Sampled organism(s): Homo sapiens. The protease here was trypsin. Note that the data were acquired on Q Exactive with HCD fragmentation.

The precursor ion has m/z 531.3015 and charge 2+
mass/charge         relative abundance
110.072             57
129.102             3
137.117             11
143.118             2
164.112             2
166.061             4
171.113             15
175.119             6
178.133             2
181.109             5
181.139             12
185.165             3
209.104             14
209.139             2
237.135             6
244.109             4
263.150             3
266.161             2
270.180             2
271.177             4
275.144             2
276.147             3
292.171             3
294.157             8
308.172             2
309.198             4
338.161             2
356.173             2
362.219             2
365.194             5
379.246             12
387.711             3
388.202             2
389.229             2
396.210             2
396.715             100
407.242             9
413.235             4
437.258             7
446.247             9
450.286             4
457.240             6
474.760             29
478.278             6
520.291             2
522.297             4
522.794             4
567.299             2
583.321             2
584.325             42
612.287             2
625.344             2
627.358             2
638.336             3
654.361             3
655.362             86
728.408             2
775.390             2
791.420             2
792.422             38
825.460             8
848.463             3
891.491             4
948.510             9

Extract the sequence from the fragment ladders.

Precursor neutral mass is 1060.588 Da (m/z 531.3015, charge state 2+).

y-ion series, C-terminus onward, starting at 19.018 (water plus a proton):
y1 181.139: +162.121 = R(+6.02)
y2 309.198: +128.059 = Q
y3 437.258: +128.060 = Q
y4 584.325: +147.067 = F
y5 655.362: +71.037 = A
y6 792.422: +137.060 = H
y7 891.491: +99.069 = V
y8 948.510: +57.019 = G
Whole peptide (MH+) minus the last y ion: 113.09 = L/I

b series (read from the N-terminus; start 1.007, a proton):
b2 171.113: +170.106 = perhaps A + V, or G + L/I (order unknown)
b3 270.180: +99.067 = V
b4 407.242: +137.062 = H
b5 478.278: +71.036 = A
b6 625.344: +147.066 = F
What is left from the last b ion to MH+ less water: 418.24 = an unread stretch

For the matched peptide, IGVHAFQQR[+6.0201], the calculated mass is 1060.587 Da. These steps cannot tell L from I.

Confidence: 0.99
Peak annotations: 396.715 is y6²⁺, 655.362 is y5, 110.072 is Imm-H, 584.325 is y4, 792.422 is y6, 474.760 is y8²⁺, 171.113 is b2, 209.104 is int. HA, 379.246 is a4, 181.139 is y1, 407.242 is b4, 948.510 is y8, 446.247 is y7²⁺, 294.157 is int. GVH, 437.258 is y3, 237.135 is int. VH, 478.278 is b5, 181.109 is int. HA-CO, 365.194 is int. GVHA, 309.198 is y2, 522.794 is precursor-H2O²⁺ 13C, 522.297 is precursor-H2O²⁺, 450.286 is a5, 891.491 is y7, 638.336 is y5-NH3, 292.171 is y2-NH3, 209.139 is int. VH-CO, 775.390 is y6-NH3, 164.112 is y1-NH3, 270.180 is b3, 143.118 is a2, 389.229 is b4-H2O, 356.173 is int. HAF, 625.344 is b6, 388.202 is y6-NH3²⁺, 308.172 is int. VHA, 567.299 is y4-NH3